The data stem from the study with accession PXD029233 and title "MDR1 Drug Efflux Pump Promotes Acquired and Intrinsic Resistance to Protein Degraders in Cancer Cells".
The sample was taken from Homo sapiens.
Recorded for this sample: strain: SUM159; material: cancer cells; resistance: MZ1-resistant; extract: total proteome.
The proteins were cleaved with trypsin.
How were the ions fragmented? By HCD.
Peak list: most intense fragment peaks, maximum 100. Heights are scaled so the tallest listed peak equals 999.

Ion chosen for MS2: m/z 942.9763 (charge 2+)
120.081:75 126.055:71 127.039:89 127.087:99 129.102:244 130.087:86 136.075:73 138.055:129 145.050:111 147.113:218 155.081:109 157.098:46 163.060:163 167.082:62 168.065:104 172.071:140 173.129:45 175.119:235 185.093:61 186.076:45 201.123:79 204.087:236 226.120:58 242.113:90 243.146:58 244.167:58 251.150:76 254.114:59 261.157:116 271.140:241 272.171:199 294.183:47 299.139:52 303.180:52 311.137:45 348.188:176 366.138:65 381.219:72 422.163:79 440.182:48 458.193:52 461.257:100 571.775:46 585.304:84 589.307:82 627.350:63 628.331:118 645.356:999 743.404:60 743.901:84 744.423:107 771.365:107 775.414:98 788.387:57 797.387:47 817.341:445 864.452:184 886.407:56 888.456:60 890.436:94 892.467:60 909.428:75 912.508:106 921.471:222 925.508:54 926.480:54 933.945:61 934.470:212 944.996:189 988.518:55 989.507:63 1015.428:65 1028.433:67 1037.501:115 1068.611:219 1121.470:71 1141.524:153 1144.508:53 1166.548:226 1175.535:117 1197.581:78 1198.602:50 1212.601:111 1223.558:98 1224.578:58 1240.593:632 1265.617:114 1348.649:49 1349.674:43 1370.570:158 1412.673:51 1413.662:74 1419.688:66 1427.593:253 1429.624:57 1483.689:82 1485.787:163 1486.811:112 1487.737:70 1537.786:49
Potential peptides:
- (+43.01)-GASGTREDPNLVPSISNK	35%
- something unlisted	65%
Peaks accounted for: y1-H2O = 129.102; y1-NH3 = 130.087; y1 = 147.113; b2 = 172.071; y2-H2O = 243.146; y2 = 261.157; y3 = 348.188; y6-H2O = 627.350; y6-NH3 = 628.331; y6 = 645.356; y7 = 744.423; b8 = 817.341; parent-NH3^2 = 934.470; b10 = 1028.433; y10 = 1068.611; b11 = 1141.524; a12 = 1212.601; b12-NH3 = 1223.558; b12 = 1240.593